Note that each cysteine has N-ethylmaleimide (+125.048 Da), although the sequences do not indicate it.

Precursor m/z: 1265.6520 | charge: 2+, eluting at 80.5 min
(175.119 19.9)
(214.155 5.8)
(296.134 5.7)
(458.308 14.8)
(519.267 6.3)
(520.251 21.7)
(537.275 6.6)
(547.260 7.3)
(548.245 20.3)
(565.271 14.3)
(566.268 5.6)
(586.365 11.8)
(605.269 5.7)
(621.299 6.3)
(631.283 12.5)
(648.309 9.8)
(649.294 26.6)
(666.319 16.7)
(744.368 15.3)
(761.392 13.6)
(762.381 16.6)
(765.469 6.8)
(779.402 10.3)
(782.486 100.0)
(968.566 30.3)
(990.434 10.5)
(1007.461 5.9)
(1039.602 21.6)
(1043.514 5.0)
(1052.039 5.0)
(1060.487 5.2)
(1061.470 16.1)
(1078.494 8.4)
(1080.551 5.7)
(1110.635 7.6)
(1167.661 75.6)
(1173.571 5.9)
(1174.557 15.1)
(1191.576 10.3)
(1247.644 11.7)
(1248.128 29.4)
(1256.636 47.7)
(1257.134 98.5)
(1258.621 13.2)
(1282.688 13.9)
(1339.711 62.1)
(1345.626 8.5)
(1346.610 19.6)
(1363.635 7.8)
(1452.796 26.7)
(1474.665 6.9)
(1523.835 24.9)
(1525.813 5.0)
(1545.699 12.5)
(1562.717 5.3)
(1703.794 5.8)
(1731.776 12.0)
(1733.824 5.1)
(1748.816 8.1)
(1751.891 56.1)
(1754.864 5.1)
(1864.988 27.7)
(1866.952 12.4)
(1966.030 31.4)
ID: QIEGHTICALGDGAAWPVQGLIR, probability 0.99
Calculated monoisotopic mass: 2529.2798 Da
Precursor error: +3.8 ppm
Explained intensity: 86%
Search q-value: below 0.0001
From protein: NADH dehydrogenase [ubiquinone] flavoprotein 1, mitochondrial (Ndufv1, A0A8I6ALF5)
Position in protein: 418-440
Fragment matches: 782.486 [y(7)], 1257.134 [p-17(2+)], 1167.661 [y(11)], 1339.711 [y(13)], 1751.891 [y(16)], 1256.636 [p-18(2+)], 1966.030 [y(18)], 968.566 [y(8)], 1864.988 [y(17)], 1452.796 [y(14)], 649.294 [b(6)-17], 1523.835 [y(15)], 1039.602 [y(9)], 548.245 [b(5)-17], 175.119 [y(1)], 1346.610 [b(12)-17], 666.319 [b(6)], 762.381 [b(7)-17], 1061.470 [b(9)-17], 1174.557 [b(10)-17], 458.308 [y(4)], 565.271 [b(5)], 1282.688 [y(12)], 761.392 [b(7)-18], 1545.699 [b(15)-17], 1731.776 [b(16)-17], 586.365 [y(5)], 990.434 [b(8)-17], 1191.576 [b(10)], 779.402 [b(7)], 648.309 [b(6)-18], 1345.626 [b(12)-18], 1078.494 [b(9)], 1748.816 [b(16)], 1363.635 [b(12)], 1110.635 [y(10)], 547.260 [b(5)-18], 1474.665 [b(14)-17], 765.469 [y(7)-17], 537.275 [a(5)], 1173.571 [b(10)-18], 1007.461 [b(8)], 214.155 [a(2)], 296.134 [internal GHT], 1080.551 [y(20)(2+)], 1562.717 [b(15)], 1060.487 [b(9)-18], 1052.039 [y(19)(2+)]

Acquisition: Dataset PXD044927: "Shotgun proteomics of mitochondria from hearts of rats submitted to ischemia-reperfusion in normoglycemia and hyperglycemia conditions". Sample species: Rattus norvegicus. Experimental condition: material: cardiac mitochondria; treatment: ex vivo ischemia-reperfusion; medium: hyperglycemic Krebs-Henseleit buffer. enzyme=trypsin. Spectrometer: Q Exactive HF.